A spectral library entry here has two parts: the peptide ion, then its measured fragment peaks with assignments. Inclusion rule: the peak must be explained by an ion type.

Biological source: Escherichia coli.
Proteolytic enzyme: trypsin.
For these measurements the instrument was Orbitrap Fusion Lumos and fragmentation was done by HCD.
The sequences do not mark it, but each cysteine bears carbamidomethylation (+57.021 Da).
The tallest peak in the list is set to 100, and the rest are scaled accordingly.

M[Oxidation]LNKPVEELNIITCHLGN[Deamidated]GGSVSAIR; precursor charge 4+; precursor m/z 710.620
175.120[6] [y1+] 197.129[6] [b2-CH4SO+] 200.140[6] [LN-CO internal]
228.135[8] [LN internal] 261.127[5] [b2+] 446.274[11] [y4+]
479.241[23] [b8++] 512.230[6] [ITCH internal] 535.784[18] [b9++]
545.343[4] [y5+] 584.292[6] [b10-NH3++] 592.805[41] [b10++]
649.347[29] [b11++] 664.826[10] [y13++] 699.386[5] [b6+]
705.887[6] [b12++] 706.119[9] [p-H2O++++] 706.367[14] [p-NH3++++]
706.614[21] [p-NH3++++ isotope] 706.866[19] [p-NH3++++ 2nd isotope] 715.351[45] [y14++]
746.419[9] [y8+] 762.889[8] [y15-H2O++] 771.894[100] [y15++]
828.435[26] [b7+] 861.446[5] [y9+] 876.946[5] [y17-NH3++]
885.457[38] [y17++] 918.469[19] [y10+] 941.998[5] [y18++]
957.474[28] [b8+] 1031.555[11] [y11+] 1070.559[11] [b9+]
1168.611[4] [y12+] 1184.601[14] [b10+]
Est. probability: 0.98